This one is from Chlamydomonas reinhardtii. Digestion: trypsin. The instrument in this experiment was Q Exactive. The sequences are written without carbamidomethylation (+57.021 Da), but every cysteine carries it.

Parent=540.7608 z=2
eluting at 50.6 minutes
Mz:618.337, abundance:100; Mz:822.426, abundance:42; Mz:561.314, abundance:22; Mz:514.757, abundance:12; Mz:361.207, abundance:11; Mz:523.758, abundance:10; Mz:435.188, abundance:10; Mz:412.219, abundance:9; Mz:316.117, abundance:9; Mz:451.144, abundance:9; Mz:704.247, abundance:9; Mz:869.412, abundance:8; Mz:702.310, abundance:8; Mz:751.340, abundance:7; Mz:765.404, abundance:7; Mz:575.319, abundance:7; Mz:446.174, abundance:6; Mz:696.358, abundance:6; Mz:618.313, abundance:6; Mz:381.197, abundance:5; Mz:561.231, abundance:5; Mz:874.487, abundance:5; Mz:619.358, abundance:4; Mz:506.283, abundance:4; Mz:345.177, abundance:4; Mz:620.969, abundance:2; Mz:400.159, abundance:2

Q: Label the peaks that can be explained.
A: 561.314 [y4], 618.337 [y5 +G], 765.404 [y6 +F], 822.426 [y7 +G], 316.117 [b3 +EEG], 702.310 [b7-H2O]

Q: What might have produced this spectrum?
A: EEGFGSLWR 0.99